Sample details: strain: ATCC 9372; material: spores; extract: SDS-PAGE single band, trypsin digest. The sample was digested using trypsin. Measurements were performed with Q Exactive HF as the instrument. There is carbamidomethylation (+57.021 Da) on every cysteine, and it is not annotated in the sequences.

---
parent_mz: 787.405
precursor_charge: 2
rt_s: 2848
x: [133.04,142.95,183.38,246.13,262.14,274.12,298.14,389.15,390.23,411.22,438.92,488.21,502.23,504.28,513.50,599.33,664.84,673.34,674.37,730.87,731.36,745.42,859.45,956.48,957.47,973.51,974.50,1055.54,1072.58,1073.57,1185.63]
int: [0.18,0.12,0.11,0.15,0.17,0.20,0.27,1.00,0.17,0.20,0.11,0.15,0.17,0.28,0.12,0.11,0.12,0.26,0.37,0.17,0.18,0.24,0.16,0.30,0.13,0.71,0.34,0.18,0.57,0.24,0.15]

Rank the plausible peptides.
1. IDCLVNNAGINKDK (0.99)

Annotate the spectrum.
389.15  b3
973.51  y9
1072.58  y10
674.37  y6
956.48  y9-NH3
504.28  y4
673.34  y12^2
745.42  y7
274.12  internal CL
133.04  imm. C(cam)
1055.54  y10-NH3
390.23  y3
502.23  b4
262.14  y2
859.45  y8
488.21  internal DCLV
246.13  internal CL-CO
664.84  y12-NH3^2

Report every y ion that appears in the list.
y2, y3, y4, y6, y7, y8, y9, y10 and y12.